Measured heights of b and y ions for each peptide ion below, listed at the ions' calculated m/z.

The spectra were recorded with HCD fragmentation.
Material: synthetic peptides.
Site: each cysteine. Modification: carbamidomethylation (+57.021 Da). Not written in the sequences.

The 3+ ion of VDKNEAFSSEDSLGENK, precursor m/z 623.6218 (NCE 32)
Peak: 147.113, Intensity: 9.0 y1+
Peak: 215.103, Intensity: 13.0 b2+
Peak: 261.156, Intensity: 50.0 y2+
Peak: 280.656, Intensity: 2.0 y5++
Peak: 293.645, Intensity: 2.0 b5++
Peak: 324.172, Intensity: 2.0 y6++
Peak: 329.164, Intensity: 10.0 b6++
Peak: 343.198, Intensity: 3.0 b3+
Peak: 390.198, Intensity: 10.0 y3+
Peak: 402.698, Intensity: 4.0 b7++
Peak: 446.214, Intensity: 6.0 b8++
Peak: 447.220, Intensity: 100.0 y4+
Peak: 457.241, Intensity: 6.0 b4+
Peak: 489.730, Intensity: 3.0 b9++
Peak: 533.238, Intensity: 2.0 y10++
Peak: 560.304, Intensity: 35.0 y5+
Peak: 586.283, Intensity: 14.0 b5+
Peak: 642.291, Intensity: 1.0 y12++
Peak: 647.336, Intensity: 54.0 y6+
Peak: 655.281, Intensity: 3.0 b12++
Peak: 657.320, Intensity: 47.0 b6+
Peak: 762.363, Intensity: 82.0 y7+
Peak: 804.389, Intensity: 21.0 b7+
Peak: 827.881, Intensity: 2.0 y15++
Peak: 885.395, Intensity: 5.0 y16++
Peak: 891.421, Intensity: 42.0 b8+
Peak: 978.453, Intensity: 40.0 b9+
Peak: 1065.469, Intensity: 35.0 y10+
Peak: 1212.538, Intensity: 6.0 y11+
Peak: 1283.575, Intensity: 1.0 y12+
Peak: 1309.554, Intensity: 1.0 b12+

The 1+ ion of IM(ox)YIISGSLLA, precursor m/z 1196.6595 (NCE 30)
Peak: 261.127, Intensity: 46.0 b2+
Peak: 424.190, Intensity: 100.0 b3+
Peak: 537.274, Intensity: 60.0 b4+
Peak: 650.358, Intensity: 17.0 b5+
Peak: 737.390, Intensity: 5.0 b6+
Peak: 881.444, Intensity: 12.0 b8+
Peak: 994.528, Intensity: 5.0 b9+

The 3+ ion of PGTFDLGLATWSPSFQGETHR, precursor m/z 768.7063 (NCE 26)
Peak: 155.081, Intensity: 7.2 b2+
Peak: 175.119, Intensity: 9.6 y1+
Peak: 256.129, Intensity: 8.4 b3+
Peak: 312.178, Intensity: 2.4 y2+
Peak: 403.198, Intensity: 2.4 b4+
Peak: 413.226, Intensity: 6.0 y3+
Peak: 437.712, Intensity: 6.0 y7++
Peak: 481.228, Intensity: 2.4 y8++
Peak: 518.225, Intensity: 18.1 b5+
Peak: 529.754, Intensity: 98.8 y9++
Peak: 542.268, Intensity: 1.2 y4+
Peak: 573.270, Intensity: 36.1 y10++
Peak: 599.290, Intensity: 32.5 y5+
Peak: 631.309, Intensity: 8.4 b6+
Peak: 666.310, Intensity: 9.6 y11++
Peak: 688.330, Intensity: 6.0 b7+
Peak: 716.834, Intensity: 9.6 y12++
Peak: 727.348, Intensity: 22.9 y6+
Peak: 752.352, Intensity: 10.8 y13++
Peak: 801.414, Intensity: 15.7 b8+
Peak: 808.894, Intensity: 6.0 y14++
Peak: 837.405, Intensity: 16.9 y15++
Peak: 872.451, Intensity: 20.5 b9+
Peak: 893.947, Intensity: 12.0 y16++
Peak: 951.461, Intensity: 8.4 y17++
Peak: 961.449, Intensity: 16.9 y8+
Peak: 973.499, Intensity: 22.9 b10+
Peak: 1024.995, Intensity: 7.2 y18++
Peak: 1058.501, Intensity: 100.0 y9+
Peak: 1075.519, Intensity: 7.2 y19++
Peak: 1104.029, Intensity: 7.2 y20++
Peak: 1145.533, Intensity: 34.9 y10+
Peak: 1159.578, Intensity: 2.4 b11+
Peak: 1246.610, Intensity: 9.6 b12+
Peak: 1331.613, Intensity: 9.6 y11+

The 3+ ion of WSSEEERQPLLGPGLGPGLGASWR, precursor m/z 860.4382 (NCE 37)
Peak: 175.119, Intensity: 22.0 y1+
Peak: 274.119, Intensity: 12.0 b2+
Peak: 422.227, Intensity: 7.0 y8++
Peak: 448.230, Intensity: 9.0 y3+
Peak: 516.723, Intensity: 6.0 b8++
Peak: 519.267, Intensity: 7.0 y4+
Peak: 565.249, Intensity: 5.0 b9++
Peak: 576.289, Intensity: 37.0 y5+
Peak: 584.317, Intensity: 9.0 y12++
Peak: 689.373, Intensity: 17.0 y6+
Peak: 746.394, Intensity: 22.0 y7+
Peak: 843.447, Intensity: 76.0 y8+
Peak: 900.469, Intensity: 100.0 y9+
Peak: 904.380, Intensity: 12.0 b7+
Peak: 916.518, Intensity: 3.0 y18++
Peak: 981.039, Intensity: 5.0 y19++
Peak: 1013.553, Intensity: 12.0 y10+
Peak: 1032.438, Intensity: 17.0 b8+
Peak: 1045.561, Intensity: 7.0 y20++
Peak: 1070.574, Intensity: 19.0 y11+
Peak: 1129.491, Intensity: 3.0 b9+
Peak: 1153.598, Intensity: 16.0 y22++
Peak: 1167.627, Intensity: 26.0 y12+
Peak: 1197.114, Intensity: 11.0 y23++
Peak: 1224.648, Intensity: 43.0 y13+
Peak: 1242.575, Intensity: 12.0 b10+
Peak: 1337.732, Intensity: 10.0 y14+
Peak: 1355.659, Intensity: 13.0 b11+
Peak: 1412.680, Intensity: 14.0 b12+
Peak: 1547.869, Intensity: 4.0 y16+
Peak: 1566.755, Intensity: 4.0 b14+

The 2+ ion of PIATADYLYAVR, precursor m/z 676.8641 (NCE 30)
Peak: 175.119, Intensity: 5.0 y1+
Peak: 211.144, Intensity: 41.0 b2+
Peak: 274.187, Intensity: 1.0 y2+
Peak: 282.181, Intensity: 23.0 b3+
Peak: 345.224, Intensity: 4.0 y3+
Peak: 383.229, Intensity: 5.0 b4+
Peak: 454.266, Intensity: 2.0 b5+
Peak: 508.288, Intensity: 8.0 y4+
Peak: 569.293, Intensity: 4.0 b6+
Peak: 621.372, Intensity: 7.0 y5+
Peak: 784.435, Intensity: 20.0 y6+
Peak: 899.462, Intensity: 22.0 y7+
Peak: 970.499, Intensity: 26.0 y8+
Peak: 1071.547, Intensity: 38.0 y9+
Peak: 1142.584, Intensity: 100.0 y10+
Peak: 1255.668, Intensity: 14.0 y11+

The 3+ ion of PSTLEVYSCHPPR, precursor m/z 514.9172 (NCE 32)
Peak: 175.119, Intensity: 16.0 y1+
Peak: 185.092, Intensity: 21.0 b2+
Peak: 185.116, Intensity: 4.0 y3++
Peak: 253.645, Intensity: 6.0 y4++
Peak: 272.172, Intensity: 12.0 y2+
Peak: 286.140, Intensity: 9.0 b3+
Peak: 333.661, Intensity: 4.0 y5++
Peak: 369.224, Intensity: 100.0 y3+
Peak: 377.177, Intensity: 8.0 y6++
Peak: 399.224, Intensity: 4.0 b4+
Peak: 458.708, Intensity: 18.0 y7++
Peak: 506.283, Intensity: 19.0 y4+
Peak: 508.243, Intensity: 25.0 y8++
Peak: 528.266, Intensity: 11.0 b5+
Peak: 572.764, Intensity: 35.0 y9++
Peak: 587.763, Intensity: 2.0 b10++
Peak: 627.335, Intensity: 9.0 b6+
Peak: 629.306, Intensity: 29.0 y10++
Peak: 666.314, Intensity: 11.0 y5+
Peak: 679.830, Intensity: 29.0 y11++
Peak: 723.346, Intensity: 47.0 y12++
Peak: 753.346, Intensity: 28.0 y6+
Peak: 790.398, Intensity: 2.0 b7+
Peak: 916.409, Intensity: 31.0 y7+
Peak: 1015.478, Intensity: 14.0 y8+
Peak: 1144.520, Intensity: 12.0 y9+
Peak: 1257.604, Intensity: 1.0 y10+

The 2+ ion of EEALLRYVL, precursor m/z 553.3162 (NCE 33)
Peak: 132.102, Intensity: 27.0 y1+
Peak: 231.170, Intensity: 5.0 y2+
Peak: 259.092, Intensity: 26.0 b2+
Peak: 330.130, Intensity: 13.0 b3+
Peak: 443.214, Intensity: 2.0 b4+
Peak: 550.335, Intensity: 39.0 y4+
Peak: 663.419, Intensity: 87.0 y5+
Peak: 712.399, Intensity: 14.0 b6+
Peak: 776.503, Intensity: 47.0 y6+
Peak: 847.540, Intensity: 100.0 y7+
Peak: 875.462, Intensity: 15.0 b7+
Peak: 974.531, Intensity: 9.0 b8+
Peak: 976.583, Intensity: 6.0 y8+

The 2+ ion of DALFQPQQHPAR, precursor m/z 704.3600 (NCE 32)
Peak: 175.119, Intensity: 6.0 y1+
Peak: 187.071, Intensity: 17.0 b2+
Peak: 246.156, Intensity: 1.0 y2+
Peak: 300.155, Intensity: 41.0 b3+
Peak: 343.209, Intensity: 21.0 y3+
Peak: 417.222, Intensity: 13.0 y7++
Peak: 447.224, Intensity: 9.0 b4+
Peak: 480.268, Intensity: 8.0 y4+
Peak: 554.786, Intensity: 3.0 y9++
Peak: 575.282, Intensity: 2.0 b5+
Peak: 608.326, Intensity: 5.0 y5+
Peak: 611.328, Intensity: 2.0 y10++
Peak: 672.335, Intensity: 1.0 b6+
Peak: 736.385, Intensity: 5.0 y6+
Peak: 833.438, Intensity: 100.0 y7+
Peak: 961.496, Intensity: 20.0 y8+
Peak: 1108.565, Intensity: 14.0 y9+